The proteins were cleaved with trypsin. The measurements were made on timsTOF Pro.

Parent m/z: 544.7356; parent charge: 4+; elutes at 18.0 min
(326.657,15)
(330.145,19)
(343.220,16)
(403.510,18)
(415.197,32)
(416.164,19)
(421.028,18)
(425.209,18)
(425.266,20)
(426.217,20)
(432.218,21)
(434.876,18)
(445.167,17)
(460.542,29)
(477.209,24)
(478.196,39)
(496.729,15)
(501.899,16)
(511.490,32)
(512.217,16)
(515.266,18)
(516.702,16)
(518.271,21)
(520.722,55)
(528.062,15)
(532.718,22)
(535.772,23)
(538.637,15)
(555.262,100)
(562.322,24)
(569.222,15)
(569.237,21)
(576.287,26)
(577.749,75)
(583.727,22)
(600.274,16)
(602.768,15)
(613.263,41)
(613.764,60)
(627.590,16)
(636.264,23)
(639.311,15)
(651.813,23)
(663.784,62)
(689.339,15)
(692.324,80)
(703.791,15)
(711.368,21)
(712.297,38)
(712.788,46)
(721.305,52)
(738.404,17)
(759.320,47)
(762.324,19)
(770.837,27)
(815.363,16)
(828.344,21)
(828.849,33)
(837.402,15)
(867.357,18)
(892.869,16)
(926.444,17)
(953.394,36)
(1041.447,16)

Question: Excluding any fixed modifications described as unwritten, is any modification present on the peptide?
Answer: Yes, record propionamide on C14.

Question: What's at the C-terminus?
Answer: Residue: arginine (R).

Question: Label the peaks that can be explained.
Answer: 555.26 = y4; 692.32 = y5; 953.39 = y7; 477.21 = y7++; 520.72 = y8++; 577.75 = y9++; 613.26 = y10++; 663.78 = y11++; 721.31 = y12++; 770.84 = y13++; 828.34 = y14++; 636.26 = b6; 569.22 = y9-NH3++; 712.30 = y12-H2O++; 712.79 = y12-NH3++; 762.32 = y13-NH3++; 478.20 = int(SFQD); 613.76 = y10++ iso1; 828.85 = y14++ iso1

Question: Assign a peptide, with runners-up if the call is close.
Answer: SASFQDVDTANSSC(+71.04)HHQDR
Probability: 99%
Next best: none close